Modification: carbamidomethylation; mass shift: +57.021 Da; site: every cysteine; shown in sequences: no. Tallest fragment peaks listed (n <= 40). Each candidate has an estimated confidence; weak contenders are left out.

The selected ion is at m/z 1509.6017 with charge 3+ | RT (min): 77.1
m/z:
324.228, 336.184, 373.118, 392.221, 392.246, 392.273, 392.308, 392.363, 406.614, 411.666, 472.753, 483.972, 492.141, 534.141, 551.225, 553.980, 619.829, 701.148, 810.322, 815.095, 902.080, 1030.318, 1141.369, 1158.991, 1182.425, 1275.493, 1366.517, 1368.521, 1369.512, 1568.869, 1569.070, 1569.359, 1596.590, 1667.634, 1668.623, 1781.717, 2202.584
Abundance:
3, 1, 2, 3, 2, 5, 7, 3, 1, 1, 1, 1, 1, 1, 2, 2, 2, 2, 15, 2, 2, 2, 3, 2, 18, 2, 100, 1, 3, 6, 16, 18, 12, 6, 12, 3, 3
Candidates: {"GYCSEDCSAPDGSCNLFCVDEPLLLATEPSPCDCVTCDR": "toss-up, 60%"}
Fragment annotation: 1366.517 is y11 | 1182.425 is y9 | 810.322 is y6 | 1596.590 is y13 | 1668.623 is y14 13C | 1667.634 is y14 | 324.228 is int. PLL | 1030.318 is b9 | 551.225 is y4 | 373.118 is int. PCD

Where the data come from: Origin (species): Schistosoma mansoni. Experimental condition: material: esophageal fragment; time: adult, 45 days after mouse infection. The peptides result from digestion with trypsin.